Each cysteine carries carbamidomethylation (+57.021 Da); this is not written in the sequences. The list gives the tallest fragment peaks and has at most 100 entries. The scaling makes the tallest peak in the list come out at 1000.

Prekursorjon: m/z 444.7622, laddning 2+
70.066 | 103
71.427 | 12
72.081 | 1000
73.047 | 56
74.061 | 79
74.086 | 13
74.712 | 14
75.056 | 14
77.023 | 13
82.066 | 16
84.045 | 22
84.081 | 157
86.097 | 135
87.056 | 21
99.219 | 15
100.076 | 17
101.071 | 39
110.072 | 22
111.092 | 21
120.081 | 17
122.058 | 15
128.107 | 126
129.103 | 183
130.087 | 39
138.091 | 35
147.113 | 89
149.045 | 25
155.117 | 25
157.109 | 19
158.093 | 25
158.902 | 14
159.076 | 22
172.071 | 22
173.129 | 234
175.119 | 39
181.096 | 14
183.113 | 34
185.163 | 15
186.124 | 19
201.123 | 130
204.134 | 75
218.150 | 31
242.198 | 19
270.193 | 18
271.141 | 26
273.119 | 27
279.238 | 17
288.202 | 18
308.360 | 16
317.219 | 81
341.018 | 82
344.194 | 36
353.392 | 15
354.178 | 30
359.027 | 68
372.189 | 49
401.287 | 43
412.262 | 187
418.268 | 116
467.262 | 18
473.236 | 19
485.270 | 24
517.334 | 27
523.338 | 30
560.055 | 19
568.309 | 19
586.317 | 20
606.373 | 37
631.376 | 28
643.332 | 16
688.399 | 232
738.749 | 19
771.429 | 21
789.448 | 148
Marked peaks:
- 72.081: imm. V
- 74.061: imm. T
- 84.081: imm. K-17
- 86.097: imm. L/I
- 87.056: imm. N
- 129.103: y1-18
- 130.087: y1-17
- 147.113: y1
- 159.076: internal TG
- 172.071: internal GN
- 173.129: a2
- 183.113: b2-18
- 186.124: y2-18
- 201.123: b2
- 204.134: y2
- 271.141: internal GNV
- 273.119: internal TGN
- 317.219: y3
- 344.194: a4
- 354.178: b4-18
- 372.189: b4
- 418.268: y4
- 517.334: y5
- 631.376: y6
- 688.399: y7
- 771.429: y8-18
- 789.448: y8
Proposed sequence: VTGNVTLGK [confident]
PTMs: none | Chemical formula: C38H69N11O13 | Mass error: +2.5 ppm | Explained intensity: 67% | Bonds covered: 8 of 8 | Organism: Anaerostipes caccae | Measured neutral mass: 887.510 Da

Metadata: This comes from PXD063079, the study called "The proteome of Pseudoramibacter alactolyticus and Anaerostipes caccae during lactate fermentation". The study covers Anaerostipes caccae and Pseudoramibacter alactolyticus. Recorded for this sample: material: cells; time: mid-exponential phase. The protein sample was treated with trypsin for digestion. Recorded with HCD fragmentation (instrument: Q Exactive).